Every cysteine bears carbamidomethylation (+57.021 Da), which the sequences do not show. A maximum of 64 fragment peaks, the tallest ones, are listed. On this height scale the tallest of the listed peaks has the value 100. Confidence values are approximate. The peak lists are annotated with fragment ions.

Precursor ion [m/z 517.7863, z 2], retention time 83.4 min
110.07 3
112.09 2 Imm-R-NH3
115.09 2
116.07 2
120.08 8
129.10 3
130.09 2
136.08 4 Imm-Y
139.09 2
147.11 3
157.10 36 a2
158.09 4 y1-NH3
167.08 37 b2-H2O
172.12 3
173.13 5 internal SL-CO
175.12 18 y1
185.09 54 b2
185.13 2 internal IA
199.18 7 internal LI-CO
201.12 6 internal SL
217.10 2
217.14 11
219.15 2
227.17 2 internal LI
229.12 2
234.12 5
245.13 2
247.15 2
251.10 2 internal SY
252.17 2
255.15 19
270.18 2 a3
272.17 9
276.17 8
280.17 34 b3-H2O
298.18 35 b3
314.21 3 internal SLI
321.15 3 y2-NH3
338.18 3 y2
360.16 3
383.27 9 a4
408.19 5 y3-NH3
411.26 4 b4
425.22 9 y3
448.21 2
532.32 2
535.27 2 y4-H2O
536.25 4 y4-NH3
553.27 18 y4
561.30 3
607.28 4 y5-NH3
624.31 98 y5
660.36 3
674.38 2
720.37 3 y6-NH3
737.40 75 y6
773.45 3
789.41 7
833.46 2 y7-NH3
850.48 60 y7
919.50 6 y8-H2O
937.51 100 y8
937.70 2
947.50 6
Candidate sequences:
1. PSLIAQSYR [near certain, 99%]
Elemental formula: C46H75N13O14
Error: +2.3 ppm
Measured neutral mass: 1033.558 Da
Peptide ends: one end was not made by the enzyme

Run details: The biological material was derived from Bombyx mori. Recorded for this sample: material: whole animal; time: pupa, day 3 post-pupation; stage: pupa. The proteins underwent trypsin digestion. Setup: Orbitrap Exploris 480, HCD.